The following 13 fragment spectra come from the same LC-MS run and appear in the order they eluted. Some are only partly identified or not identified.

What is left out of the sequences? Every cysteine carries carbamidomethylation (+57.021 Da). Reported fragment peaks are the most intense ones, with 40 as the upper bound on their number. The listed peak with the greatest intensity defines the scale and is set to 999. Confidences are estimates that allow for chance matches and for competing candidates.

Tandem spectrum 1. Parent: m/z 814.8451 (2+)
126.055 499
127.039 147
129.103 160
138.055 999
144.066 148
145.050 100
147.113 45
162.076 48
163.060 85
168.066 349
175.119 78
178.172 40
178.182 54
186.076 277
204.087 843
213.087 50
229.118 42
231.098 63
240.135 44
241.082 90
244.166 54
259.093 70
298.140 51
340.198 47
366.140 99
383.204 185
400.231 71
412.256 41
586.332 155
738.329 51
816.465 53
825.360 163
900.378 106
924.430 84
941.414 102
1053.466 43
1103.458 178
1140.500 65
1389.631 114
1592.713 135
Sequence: EEQ(deam)TSEVSSNQ(deam)SSSK
Confidence: tentative, 60%
Competing matches: EEQ(deam)TSEVSSN(deam)QSSSK (speculative, 30%)
The doubt is over which residue is modified.
Explained peaks under the best match:
147.113  y1
738.329  y7
825.360  y8
924.430  y9
1053.466  y10
1140.500  y11
259.093  b2
129.103  y1-H2O
241.082  b2-H2O
231.098  a2

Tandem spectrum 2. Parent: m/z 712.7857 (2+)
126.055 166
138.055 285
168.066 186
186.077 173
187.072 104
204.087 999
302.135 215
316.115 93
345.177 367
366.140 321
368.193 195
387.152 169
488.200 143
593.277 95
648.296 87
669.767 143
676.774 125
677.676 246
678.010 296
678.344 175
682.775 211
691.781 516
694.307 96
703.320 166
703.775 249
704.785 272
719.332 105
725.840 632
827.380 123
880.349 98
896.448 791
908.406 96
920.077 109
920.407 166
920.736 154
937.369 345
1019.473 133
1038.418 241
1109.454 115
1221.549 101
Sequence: GEEATGCAQ(deam)ESQ(deam)R
Confidence: speculative, 30%
Explained peaks:
880.349  y7
937.369  y8
1038.418  y9
1109.454  y10
187.072  b2
316.115  b3
387.152  b4
488.200  b5
703.775  precursor-H2O++

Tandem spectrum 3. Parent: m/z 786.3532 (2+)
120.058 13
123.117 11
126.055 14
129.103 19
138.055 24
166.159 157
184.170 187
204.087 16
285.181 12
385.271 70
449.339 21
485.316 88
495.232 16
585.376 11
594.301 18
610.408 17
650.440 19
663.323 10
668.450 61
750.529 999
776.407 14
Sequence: ASAGHAVSITQDDGGAD
Confidence: tentative, 60%
Explained peaks:
495.232  b6
594.301  b7
663.323  b8-H2O
776.407  b9-H2O

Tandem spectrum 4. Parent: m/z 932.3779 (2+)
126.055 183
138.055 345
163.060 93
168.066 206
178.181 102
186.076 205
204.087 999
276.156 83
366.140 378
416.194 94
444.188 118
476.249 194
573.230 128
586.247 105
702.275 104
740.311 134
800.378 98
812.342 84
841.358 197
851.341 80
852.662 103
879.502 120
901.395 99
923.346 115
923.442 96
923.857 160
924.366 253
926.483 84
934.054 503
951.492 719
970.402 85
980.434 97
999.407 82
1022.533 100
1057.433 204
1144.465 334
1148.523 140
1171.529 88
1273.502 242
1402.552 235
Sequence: EGAGFEESSETGDYEEK
Confidence: firm, 99%
Bonds covered: 8 of 16; Cleavage: one end was not made by the enzyme
Explained peaks:
276.156  y2
740.311  y6
841.358  y7
970.402  y8
1057.433  y9
1144.465  y10
1273.502  y11
1402.552  y12
444.188  b5-H2O
573.230  b6-H2O
702.275  b7-H2O
923.857  precursor-NH3++
924.366  precursor-NH3++ iso1

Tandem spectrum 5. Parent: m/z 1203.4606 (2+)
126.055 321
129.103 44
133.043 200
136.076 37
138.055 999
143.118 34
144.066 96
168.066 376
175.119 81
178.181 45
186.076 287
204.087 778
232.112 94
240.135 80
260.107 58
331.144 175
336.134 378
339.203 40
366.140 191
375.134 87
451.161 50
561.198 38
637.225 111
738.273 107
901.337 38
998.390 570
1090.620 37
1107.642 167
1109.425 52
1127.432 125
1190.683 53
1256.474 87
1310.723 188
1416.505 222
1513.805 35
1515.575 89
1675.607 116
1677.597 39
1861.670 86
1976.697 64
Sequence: none found

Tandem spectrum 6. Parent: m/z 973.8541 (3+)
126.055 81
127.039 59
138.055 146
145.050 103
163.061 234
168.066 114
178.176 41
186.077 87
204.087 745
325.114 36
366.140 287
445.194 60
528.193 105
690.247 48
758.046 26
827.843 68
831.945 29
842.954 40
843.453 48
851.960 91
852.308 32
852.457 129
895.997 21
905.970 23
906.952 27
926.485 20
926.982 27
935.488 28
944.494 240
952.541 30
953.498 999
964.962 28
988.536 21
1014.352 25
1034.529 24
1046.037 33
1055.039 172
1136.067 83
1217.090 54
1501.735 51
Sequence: SQ(deam)VETEDLILKPGVVHVIDIDRGEEK
Confidence: tentative, 55%
Explained peaks:
831.945  y15++
895.997  y16++
952.541  y17++
445.194  b4

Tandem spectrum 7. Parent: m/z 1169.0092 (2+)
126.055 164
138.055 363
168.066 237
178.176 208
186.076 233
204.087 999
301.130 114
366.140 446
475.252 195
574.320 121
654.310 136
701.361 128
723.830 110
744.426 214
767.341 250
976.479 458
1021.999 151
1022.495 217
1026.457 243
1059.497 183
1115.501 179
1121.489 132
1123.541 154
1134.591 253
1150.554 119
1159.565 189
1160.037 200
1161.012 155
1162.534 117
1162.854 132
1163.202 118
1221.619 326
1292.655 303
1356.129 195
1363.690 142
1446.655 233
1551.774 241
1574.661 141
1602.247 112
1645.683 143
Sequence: TQYEAVATSNMQ(deam)ETEEWYR
Confidence: speculative, 35%
Competing matches: TQYEAVATSN(deam)MQETEEWYR (speculative, 15%)
The doubt is over which residue is modified.
Explained peaks under the best match:
1574.661  y12
1645.683  y13

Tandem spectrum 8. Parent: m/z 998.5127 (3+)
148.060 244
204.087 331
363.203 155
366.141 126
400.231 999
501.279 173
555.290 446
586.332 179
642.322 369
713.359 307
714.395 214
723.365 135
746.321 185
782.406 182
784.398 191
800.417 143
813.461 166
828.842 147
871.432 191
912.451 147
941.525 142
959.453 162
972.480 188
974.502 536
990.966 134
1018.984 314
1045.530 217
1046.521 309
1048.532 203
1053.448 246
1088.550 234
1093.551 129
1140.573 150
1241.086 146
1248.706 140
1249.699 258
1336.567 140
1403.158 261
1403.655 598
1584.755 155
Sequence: INTTTVSTPMPPPVDDSWLQVQSVPAGR
Confidence: good, 90%
Bonds covered: 7 of 27; Cleavage: one end was not made by the enzyme
Explained peaks:
400.231  y4
586.332  y6
714.395  y7
813.461  y8
941.525  y9
974.502  y18++
1088.550  y20++
1046.521  b10
713.359  y13-NH3++
800.417  b8-H2O

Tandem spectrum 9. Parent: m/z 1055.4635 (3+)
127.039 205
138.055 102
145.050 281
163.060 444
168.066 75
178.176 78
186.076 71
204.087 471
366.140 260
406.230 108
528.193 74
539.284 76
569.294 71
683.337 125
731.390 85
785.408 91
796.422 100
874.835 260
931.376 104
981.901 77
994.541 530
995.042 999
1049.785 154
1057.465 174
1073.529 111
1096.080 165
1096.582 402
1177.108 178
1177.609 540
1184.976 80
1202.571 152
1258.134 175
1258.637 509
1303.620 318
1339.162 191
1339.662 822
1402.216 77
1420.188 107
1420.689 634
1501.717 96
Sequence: CGFIHEDELDEETGDITQ(deam)NYINYGTTK via the M+1 peak
Confidence: speculative, 25%
Explained peaks:
406.230  y4
569.294  y5
683.337  y6
796.422  y7
1073.529  y9
1202.571  y10
1303.620  y11

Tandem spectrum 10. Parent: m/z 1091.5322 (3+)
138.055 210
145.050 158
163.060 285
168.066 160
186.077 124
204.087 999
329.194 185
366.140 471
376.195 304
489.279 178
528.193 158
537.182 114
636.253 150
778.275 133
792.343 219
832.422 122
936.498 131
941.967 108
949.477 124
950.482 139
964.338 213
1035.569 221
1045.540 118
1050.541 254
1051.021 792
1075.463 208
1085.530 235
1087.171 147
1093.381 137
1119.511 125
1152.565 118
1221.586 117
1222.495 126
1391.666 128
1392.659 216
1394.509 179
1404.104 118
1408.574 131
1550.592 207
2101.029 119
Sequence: LNDHFPLVVWQTGSGTQ(deam)TNMNVN(deam)EVISNR
Confidence: tentative, 40%
Competing matches: LNDHFPLVVWQ(deam)TGSGTQTNMNVN(deam)EVISNR (speculative, 30%); LNDHFPLVVWQTGSGTQTN(deam)MNVN(deam)EVISNR (speculative, 5%)
The doubt is over which residue is modified.
Explained peaks under the best match:
376.195  y3
489.279  y4
832.422  y7
1045.540  y9
1391.666  y12
1119.511  y20++
936.498  b8
1035.569  b9
1392.659  b25++
1085.530  precursor-H2O+++

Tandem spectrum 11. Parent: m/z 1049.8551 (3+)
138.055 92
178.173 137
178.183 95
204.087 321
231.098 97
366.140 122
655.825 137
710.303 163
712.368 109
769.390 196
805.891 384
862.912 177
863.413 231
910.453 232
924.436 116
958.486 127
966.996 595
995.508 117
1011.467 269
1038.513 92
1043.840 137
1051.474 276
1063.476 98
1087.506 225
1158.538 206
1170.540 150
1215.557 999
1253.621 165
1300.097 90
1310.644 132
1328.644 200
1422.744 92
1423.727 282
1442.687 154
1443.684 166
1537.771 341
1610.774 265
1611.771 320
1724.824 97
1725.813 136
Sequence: FQ(deam)EHLQLQ(deam)NLGINPANIGFSTLTMESDK
Confidence: speculative, 20%
Competing matches: FQEHLQ(deam)LQ(deam)NLGINPANIGFSTLTMESDK (speculative, 20%); FQ(deam)EHLQ(deam)LQNLGINPANIGFSTLTMESDK (speculative, 15%); FQEHLQLQ(deam)N(deam)LGINPANIGFSTLTMESDK (speculative, 10%)
The doubt is over which residue is modified.
Explained peaks under the best match:
710.303  y6
924.436  y8
1011.467  y9
1158.538  y10
1215.557  y11
1328.644  y12
1442.687  y13
1610.774  y15
805.891  y15++
1724.824  y16
862.912  y16++
1253.621  b10
1310.644  b11
655.825  b11++
1423.727  b12
712.368  b12++
1537.771  b13
769.390  b13++
910.453  b16++
966.996  b17++
995.508  b18++
231.098  y4-NH3++
958.486  b17-NH3++
1043.840  precursor-H2O+++
863.413  y16++ iso1
1443.684  y13 iso1
1611.771  y15 iso1
1725.813  y16 iso1

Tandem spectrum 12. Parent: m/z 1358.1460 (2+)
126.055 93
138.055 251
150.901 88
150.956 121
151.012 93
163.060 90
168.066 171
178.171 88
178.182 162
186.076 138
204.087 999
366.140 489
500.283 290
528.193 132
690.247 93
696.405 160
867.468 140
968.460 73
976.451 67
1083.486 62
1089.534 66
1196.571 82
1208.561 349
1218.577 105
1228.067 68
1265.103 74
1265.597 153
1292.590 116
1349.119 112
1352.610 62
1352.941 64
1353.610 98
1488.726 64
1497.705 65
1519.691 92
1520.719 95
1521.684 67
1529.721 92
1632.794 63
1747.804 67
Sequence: GELPVEDDIDLSDVELDDLEKDEL
Confidence: good, 90%
Bonds covered: 10 of 23; Cleavage: one end was not made by the enzyme
Explained peaks:
976.451  y8
1089.534  y9
1218.577  y10
1519.691  y13
1632.794  y14
1747.804  y15
1208.561  y21++
1265.103  y22++
968.460  b9
1083.486  b10
1196.571  b11
1497.705  b14
1228.067  b22++
1292.590  b23++
1265.597  b12-H2O
1349.119  precursor-H2O++

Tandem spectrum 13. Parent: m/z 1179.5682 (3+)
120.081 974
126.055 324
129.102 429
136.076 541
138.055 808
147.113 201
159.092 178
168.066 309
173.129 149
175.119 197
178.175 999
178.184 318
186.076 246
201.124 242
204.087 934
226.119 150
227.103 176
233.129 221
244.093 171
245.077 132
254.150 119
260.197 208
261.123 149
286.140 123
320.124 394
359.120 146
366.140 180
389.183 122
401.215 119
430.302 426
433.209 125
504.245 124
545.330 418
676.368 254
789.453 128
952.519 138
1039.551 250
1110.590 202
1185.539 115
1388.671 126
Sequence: GDFLASLENDIKPAFGTNQ(deam)EDYASYIMN(deam)GIIK
Confidence: speculative, 30%
Competing matches: GDFLASLENDIKPAFGTN(deam)QEDYASYIMN(deam)GIIK (speculative, 20%); GDFLASLEN(deam)DIKPAFGTNQEDYASYIMN(deam)GIIK (speculative, 15%); GDFLASLENDIKPAFGTNQEDYASYIMN(deam)GIIK via the M+1 peak (speculative, 15%)
Explained peaks under the best match:
147.113  y1
260.197  y2
430.302  y4
545.330  y5
676.368  y6
789.453  y7
952.519  y8
1039.551  y9
1110.590  y10
1388.671  y12
320.124  b3
433.209  b4
504.245  b5
129.102  y1-H2O
286.140  internal N(deam)GI
359.120  internal END
120.081  immonium F
136.076  immonium Y

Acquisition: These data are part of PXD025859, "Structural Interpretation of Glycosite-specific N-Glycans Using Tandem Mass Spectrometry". Sample details: organism: Mus musculus; material: brain; treatment: sialidase. The peptides come from proteins digested with trypsin. Recorded with HCD fragmentation (instrument: Orbitrap Fusion Lumos).